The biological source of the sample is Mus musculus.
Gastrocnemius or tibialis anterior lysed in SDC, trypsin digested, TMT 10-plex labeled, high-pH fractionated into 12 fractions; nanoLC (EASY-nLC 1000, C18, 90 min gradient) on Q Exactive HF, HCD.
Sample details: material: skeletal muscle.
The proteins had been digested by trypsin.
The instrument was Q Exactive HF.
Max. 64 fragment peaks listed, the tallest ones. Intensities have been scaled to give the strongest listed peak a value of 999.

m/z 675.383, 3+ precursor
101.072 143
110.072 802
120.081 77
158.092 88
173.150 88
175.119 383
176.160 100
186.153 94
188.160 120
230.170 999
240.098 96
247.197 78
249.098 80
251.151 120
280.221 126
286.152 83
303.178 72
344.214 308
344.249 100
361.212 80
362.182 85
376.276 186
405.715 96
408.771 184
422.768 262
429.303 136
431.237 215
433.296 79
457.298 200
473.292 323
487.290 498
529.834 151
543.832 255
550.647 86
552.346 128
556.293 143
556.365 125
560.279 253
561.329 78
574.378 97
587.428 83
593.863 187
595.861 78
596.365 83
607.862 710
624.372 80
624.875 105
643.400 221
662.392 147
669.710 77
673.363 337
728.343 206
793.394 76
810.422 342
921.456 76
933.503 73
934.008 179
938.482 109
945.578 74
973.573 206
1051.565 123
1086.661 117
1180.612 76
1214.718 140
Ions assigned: 175.119 y1 +R, 303.178 y2 +Q, 431.237 y3 +Q, 560.279 y4 +E, 673.363 y5 +L, 810.422 y6 +H, 405.715 y6^2, 938.482 y7 +Q, 1051.565 y8 +L, 1180.612 y9 +E, 587.428 b1 +(tmt)-K(tmt), 422.768 b3^2 +QE, 973.573 b4 +E, 487.290 b4^2, 1086.661 b5 +L, 543.832 b5^2, 1214.718 b6 +Q, 607.862 b6^2, 158.092 y1-17, 286.152 y2-17, 793.394 y6-17, 921.456 y7-17, 945.578 a4, 669.710 prec-17^3, 251.151 internal-HL, 101.072 imm. Q, 110.072 imm. H, 230.170 intact tag
Suggested sequence: (tmt)-K(tmt)QEELQHLEQQR
Match probability: 99%
Mods: a TMT 6/10/11-plex tag on the N-terminus and a TMT 6/10/11-plex tag on K1; Molecular formula: C81[13C]8H148N24[15N]2O27; Explained intensity: 59%; Measured neutral mass: 2023.127 Da; Residues whose order the peaks leave open: Q2-E3